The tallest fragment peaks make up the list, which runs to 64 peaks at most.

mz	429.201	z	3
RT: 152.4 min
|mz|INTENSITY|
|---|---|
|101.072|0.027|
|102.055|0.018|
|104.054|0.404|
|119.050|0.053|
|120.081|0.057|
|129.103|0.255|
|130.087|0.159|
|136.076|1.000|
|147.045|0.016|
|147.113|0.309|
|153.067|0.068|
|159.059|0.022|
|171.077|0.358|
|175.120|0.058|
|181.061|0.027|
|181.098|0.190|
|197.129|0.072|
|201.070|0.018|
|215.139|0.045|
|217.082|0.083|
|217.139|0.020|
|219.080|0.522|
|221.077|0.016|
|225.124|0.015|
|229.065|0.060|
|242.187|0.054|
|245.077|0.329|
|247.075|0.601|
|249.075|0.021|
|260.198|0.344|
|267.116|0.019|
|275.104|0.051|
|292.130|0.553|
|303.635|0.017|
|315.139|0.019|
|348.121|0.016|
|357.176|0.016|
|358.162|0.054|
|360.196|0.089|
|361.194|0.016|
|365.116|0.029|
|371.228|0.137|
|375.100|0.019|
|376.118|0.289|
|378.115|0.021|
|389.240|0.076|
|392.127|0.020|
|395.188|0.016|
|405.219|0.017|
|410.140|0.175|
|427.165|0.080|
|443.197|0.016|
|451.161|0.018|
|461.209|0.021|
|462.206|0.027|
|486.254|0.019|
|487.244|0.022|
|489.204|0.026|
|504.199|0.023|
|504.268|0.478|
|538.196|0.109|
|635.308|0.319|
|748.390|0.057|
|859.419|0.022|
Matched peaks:
  147.11 y1
  260.20 y2
  389.24 y3
  504.27 y4
  635.31 y5
  748.39 y6
  247.08 b2
  410.14 b3
  538.20 b4
  129.10 y1-18
  130.09 y1-17
  242.19 y2-18
  371.23 y3-18
  486.25 y4-18
  487.24 y4-17
  859.42 y7-17
  229.07 b2-18
  392.13 b3-18
  219.08 a2
  217.08 int DE-28
  245.08 int DE
  292.13 int YQ
  358.16 int DEI
  376.12 int MDE
  489.20 int IMDE
  101.07 Imm-Q
  102.06 Imm-E
  104.05 Imm-M
  136.08 Imm-Y
Ranking: {"DMYQIMDEIK": "99%"}
PTMs: none
Explained intensity: 80%
Bond coverage: 8 of 9
Measured neutral mass: 1284.581 Da

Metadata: The sample was prepared from Homo sapiens. The sample was digested using trypsin. Dissociation method: HCD.